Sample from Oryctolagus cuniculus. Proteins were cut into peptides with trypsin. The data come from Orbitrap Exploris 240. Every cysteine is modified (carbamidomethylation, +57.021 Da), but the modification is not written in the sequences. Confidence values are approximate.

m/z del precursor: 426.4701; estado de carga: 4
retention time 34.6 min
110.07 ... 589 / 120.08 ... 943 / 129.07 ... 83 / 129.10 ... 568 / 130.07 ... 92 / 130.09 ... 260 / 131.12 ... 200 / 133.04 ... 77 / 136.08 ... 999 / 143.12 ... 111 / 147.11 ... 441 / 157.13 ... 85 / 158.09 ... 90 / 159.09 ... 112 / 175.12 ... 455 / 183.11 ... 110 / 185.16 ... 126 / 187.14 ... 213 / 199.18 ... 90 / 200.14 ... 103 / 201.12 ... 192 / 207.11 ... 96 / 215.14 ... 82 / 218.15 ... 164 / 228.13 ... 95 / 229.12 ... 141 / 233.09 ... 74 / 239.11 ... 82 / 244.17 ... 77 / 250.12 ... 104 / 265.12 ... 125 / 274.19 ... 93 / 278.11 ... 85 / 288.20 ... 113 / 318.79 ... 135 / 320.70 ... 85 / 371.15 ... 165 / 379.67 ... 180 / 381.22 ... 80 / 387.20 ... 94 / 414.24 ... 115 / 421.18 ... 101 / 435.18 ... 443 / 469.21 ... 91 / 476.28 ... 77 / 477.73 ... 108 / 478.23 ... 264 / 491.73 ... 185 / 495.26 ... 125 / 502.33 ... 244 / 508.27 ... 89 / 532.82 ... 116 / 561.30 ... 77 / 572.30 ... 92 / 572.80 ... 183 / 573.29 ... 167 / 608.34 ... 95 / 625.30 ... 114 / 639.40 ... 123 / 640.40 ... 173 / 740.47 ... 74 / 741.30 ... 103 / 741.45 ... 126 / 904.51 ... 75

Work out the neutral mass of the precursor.
Applying (m/z − 1.00728) × 4 yields 1701.851 Da.

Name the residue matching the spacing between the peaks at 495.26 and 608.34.
gap=113.08; residue=leucine or isoleucine (L/I); residue mass=113.08

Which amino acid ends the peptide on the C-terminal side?
Residue: lysine (K).

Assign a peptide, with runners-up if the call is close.
1. CKAEHDQLLLNYAK | firm, 99%

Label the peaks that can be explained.
110.07 (Imm-H); 129.10 (y1-18); 130.09 (y1-17); 133.04 (a1); 136.08 (Imm-Y); 147.11 (y1); 200.14 (y2-18); 201.12 (y2-17); 218.15 (y2); 371.15 (b6^2); 435.18 (b7^2); 478.23 (y4-17); 491.73 (b8^2); 495.26 (y4); 608.34 (y5); 741.30 (b6)